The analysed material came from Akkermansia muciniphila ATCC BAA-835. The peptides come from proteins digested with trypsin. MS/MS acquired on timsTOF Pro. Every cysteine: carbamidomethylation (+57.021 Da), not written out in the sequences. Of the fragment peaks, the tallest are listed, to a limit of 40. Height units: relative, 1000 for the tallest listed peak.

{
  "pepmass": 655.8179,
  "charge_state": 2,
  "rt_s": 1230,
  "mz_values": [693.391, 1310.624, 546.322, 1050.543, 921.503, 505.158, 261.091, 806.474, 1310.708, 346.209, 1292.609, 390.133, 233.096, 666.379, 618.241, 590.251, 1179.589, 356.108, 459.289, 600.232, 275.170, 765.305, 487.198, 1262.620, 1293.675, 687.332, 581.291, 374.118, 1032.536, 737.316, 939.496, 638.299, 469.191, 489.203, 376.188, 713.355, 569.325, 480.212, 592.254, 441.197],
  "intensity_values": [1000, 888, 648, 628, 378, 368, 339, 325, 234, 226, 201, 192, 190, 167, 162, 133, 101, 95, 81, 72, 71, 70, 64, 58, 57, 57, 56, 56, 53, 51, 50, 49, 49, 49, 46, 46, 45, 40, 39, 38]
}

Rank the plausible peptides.
* MEEDLFSLAAGK (very strong, 99%)

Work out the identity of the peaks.
y(3)	275.170
y(4)	346.209
y(5)	459.289
y(6)	546.322
y(7)	693.391
y(8)	806.474
y(9)	921.503
y(10)	1050.543
y(11)	1179.589
b(2)	261.091
b(3)	390.133
b(4)	505.158
b(5)	618.241
b(6)	765.305
y(10)-H2O	1032.536
y(11)-H2O(2+)	581.291
b(5)-H2O	600.232
a(2)	233.096
a(5)	590.251
a(6)	737.316
p	1310.624
internal EED-H2O	356.108
internal EED	374.118
internal DLF	376.188
internal EEDL	487.198

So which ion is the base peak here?
For m/z 693.391, the assignment is y(7): the last 7 residues (FSLAAGK), charge 1+.